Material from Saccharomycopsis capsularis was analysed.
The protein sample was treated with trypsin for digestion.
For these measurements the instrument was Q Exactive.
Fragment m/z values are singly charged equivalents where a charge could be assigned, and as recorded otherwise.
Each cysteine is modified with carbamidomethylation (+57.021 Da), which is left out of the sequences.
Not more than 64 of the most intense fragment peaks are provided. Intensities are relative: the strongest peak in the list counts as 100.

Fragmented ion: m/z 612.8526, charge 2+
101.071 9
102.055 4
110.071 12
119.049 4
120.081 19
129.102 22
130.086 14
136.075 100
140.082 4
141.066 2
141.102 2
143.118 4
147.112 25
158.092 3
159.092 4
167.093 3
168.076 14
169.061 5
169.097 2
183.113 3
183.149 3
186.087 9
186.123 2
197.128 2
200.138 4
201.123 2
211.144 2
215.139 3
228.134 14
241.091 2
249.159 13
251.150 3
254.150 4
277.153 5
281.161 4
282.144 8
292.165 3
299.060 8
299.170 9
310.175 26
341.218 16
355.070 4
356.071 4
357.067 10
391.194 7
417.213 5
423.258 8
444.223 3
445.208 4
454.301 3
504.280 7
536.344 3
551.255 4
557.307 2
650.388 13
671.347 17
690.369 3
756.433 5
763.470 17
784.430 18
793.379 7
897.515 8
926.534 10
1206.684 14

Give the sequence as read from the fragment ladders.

A neutral mass of 1223.691 Da follows from the precursor at m/z 612.8526 with charge 2+.

We read the y series from the C-terminus, starting from water plus a proton (19.018):
y1 147.112: +128.094 = K
y2 310.175: +163.063 = Y
y3 423.258: +113.083 = L/I
y4 536.344: +113.086 = L/I
y5 650.388: +114.044 = N
y6 763.470: +113.082 = L/I
y7 926.534: +163.064 = Y
From the end of the y ladder to the whole peptide (MH+): 298.16 = a gap, not read here

b ions: N-terminus first, starting mass one proton (1.007):
b2 186.087: +185.080 = possibly A + N, or G + Q (order not shown)
b3 299.170: +113.083 = L/I

That gives {185.080}LYLNLLYK; these steps do not settle the rest. L = Leu or Ile.

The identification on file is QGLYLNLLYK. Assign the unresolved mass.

185.080 = QG (calculated 185.080)
The peptide's calculated mass is 1223.691 Da.

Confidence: 0.99
Peak identities:
a1	101.07
y1-H2O	129.10
y1-NH3	130.09
imm(Y)	136.08
y1	147.11
a2	158.09
b2-H2O	168.08
b2-NH3	169.06
b2	186.09
internal LN-CO	200.14
internal LN	228.13
internal LY-CO	249.16
internal LY	277.15
b3-H2O	281.16
b3-NH3	282.14
y2-H2O	292.17
b3	299.17
y2	310.18
internal LNL	341.22
internal YLN	391.19
y3	423.26
b4-H2O	444.22
b4-NH3	445.21
internal LNLL	454.30
internal LYLN	504.28
y4	536.34
b5-H2O	557.31
y5	650.39
b6-H2O	671.35
y6	763.47
b7-H2O	784.43
b8-H2O	897.52
y7	926.53